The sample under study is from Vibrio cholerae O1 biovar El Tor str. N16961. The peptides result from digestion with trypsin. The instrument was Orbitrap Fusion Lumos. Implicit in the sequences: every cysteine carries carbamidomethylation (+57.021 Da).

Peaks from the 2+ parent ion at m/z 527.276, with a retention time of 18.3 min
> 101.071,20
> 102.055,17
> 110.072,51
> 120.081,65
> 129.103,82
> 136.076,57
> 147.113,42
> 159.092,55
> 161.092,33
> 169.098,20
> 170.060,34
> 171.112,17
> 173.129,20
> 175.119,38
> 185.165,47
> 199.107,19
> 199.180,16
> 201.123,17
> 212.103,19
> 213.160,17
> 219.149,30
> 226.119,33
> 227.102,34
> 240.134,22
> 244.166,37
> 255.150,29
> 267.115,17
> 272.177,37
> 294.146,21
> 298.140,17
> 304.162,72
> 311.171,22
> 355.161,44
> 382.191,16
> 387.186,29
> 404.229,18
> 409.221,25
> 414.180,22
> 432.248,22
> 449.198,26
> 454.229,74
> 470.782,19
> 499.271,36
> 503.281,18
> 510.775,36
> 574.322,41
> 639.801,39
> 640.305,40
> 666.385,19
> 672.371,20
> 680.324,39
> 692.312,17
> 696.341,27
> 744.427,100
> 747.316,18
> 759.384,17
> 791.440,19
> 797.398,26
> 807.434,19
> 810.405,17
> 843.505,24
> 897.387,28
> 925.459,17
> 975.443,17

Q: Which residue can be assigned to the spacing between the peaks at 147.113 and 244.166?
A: It works out to 97.053, which fits proline (P) (residue mass 97.053).

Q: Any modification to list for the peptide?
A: Nope.

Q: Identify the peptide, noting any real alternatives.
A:
1. KQYGFWPK [90%]

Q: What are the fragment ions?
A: imm Q (101.07) | imm F (120.08) | y1-H2O (129.10) | imm Y (136.08) | y1 (147.11) | imm W (159.09) | b2-NH3 (240.13) | y2 (244.17) | b7^2 (454.23) | y6 (797.40) | y7 (925.46)
Likely also present: NPVGLAAGLDK/2 at m/z 527.80, with b2 (212.10) | b3 (311.17) | y4 (432.25) | y5 (503.28) | y6 (574.32) | y8 (744.43)